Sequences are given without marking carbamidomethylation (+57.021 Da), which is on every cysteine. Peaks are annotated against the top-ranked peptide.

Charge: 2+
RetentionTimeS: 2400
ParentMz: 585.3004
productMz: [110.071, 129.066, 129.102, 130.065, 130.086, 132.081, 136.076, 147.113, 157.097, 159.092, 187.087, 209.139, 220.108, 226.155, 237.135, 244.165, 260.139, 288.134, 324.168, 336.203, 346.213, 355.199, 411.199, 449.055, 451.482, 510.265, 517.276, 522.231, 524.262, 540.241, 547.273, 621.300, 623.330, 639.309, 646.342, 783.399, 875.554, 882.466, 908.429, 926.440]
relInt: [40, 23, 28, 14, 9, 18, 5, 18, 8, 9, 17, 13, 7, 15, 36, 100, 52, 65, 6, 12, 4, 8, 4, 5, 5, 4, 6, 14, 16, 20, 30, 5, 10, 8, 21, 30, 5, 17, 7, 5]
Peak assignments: 147.113 [y1 +K], 244.165 [y2 +P], 547.273 [y5 +SSE], 646.342 [y6 +V], 783.399 [y7 +H], 882.466 [y8 +V], 288.134 [b2 +TW], 524.262 [b4 +VH], 623.330 [b5 +V], 926.440 [b8 +SSE], 129.102 [y1-H2O], 130.086 [y1-NH3], 226.155 [y2-H2O], 355.199 [y3-H2O], 908.429 [b8-H2O], 260.139 [a2], 209.139 [internal VH-CO], 237.135 [internal VH], 324.168 [internal HVS], 336.203 [internal VHV], 411.199 [internal HVSS], 110.071 [immonium H], 159.092 [immonium W]
Candidate peptides:
1) TWVHVSSEPK (0.99)
PTMs: none
Theoretical neutral mass: 1168.5877 Da
Precursor mass error: -1.2 ppm
Intensity explained: 77%
Protein match: Titin (TTN, Q8WZ42)
Protein positions: 17190-17199
Organism: Homo sapiens
Residues the ladder does not order: T1-W2, S6-E8

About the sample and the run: Species: Homo sapiens. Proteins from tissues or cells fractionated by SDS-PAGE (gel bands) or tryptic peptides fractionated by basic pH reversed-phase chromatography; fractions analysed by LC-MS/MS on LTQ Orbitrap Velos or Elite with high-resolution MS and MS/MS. Sample details: clinical group: histologically normal; time: adult; material: heart; extract: basic reversed-phase peptide fractionation; method: basic reversed-phase fractionation, LTQ Orbitrap Elite; fraction: 03. Digested with trypsin. The method of fragmentation was HCD.